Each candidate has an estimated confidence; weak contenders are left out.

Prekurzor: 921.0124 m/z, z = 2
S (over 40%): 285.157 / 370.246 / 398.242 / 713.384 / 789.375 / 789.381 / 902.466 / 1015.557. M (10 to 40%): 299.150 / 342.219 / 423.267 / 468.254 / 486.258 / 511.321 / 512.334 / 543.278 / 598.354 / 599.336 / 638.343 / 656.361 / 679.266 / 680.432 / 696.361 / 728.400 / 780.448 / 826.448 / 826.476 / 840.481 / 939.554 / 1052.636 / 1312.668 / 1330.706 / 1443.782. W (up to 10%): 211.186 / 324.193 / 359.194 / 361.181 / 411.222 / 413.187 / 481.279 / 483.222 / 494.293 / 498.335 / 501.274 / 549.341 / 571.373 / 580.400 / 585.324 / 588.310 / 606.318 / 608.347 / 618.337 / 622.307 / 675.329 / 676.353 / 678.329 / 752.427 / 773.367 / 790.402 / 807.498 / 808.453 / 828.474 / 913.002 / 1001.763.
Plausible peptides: {"AVNILSDILLNSNLDAR": "99%"}
Monoisotopic mass: 1840.0054 Da
From protein: mitochondrial processing peptidase (CHLRE_12g523850v5, A8J5P7)
Taxon: Chlamydomonas reinhardtii
Neutral mass: 1840.010 Da
Stretches of unproven order: A1-N3, N13-L14, D15-R17
Fragment ions: y3+ (361.181), y5+ (588.310), y6+ (675.329), y7+ (789.381), y8+ (902.466), y9+ (1015.557), y12+ (1330.706), y13+ (1443.782), b3+ (285.157), b4+ (398.242), b5+ (511.321), b6+ (598.354), b7+ (713.384), b8+ (826.476), b9+ (939.554), b10+ (1052.636), y12-H2O+ (1312.668), b5-NH3+ (494.293), b7-NH3+ (696.361), b8-H2O+ (808.453), a4+ (370.246)

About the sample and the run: The sample is from Chlamydomonas reinhardtii. Recorded for this sample: material: purified mitochondria; extract: immunoprecipitation eluate. Digestion protease: trypsin. Spectrometer: Q Exactive.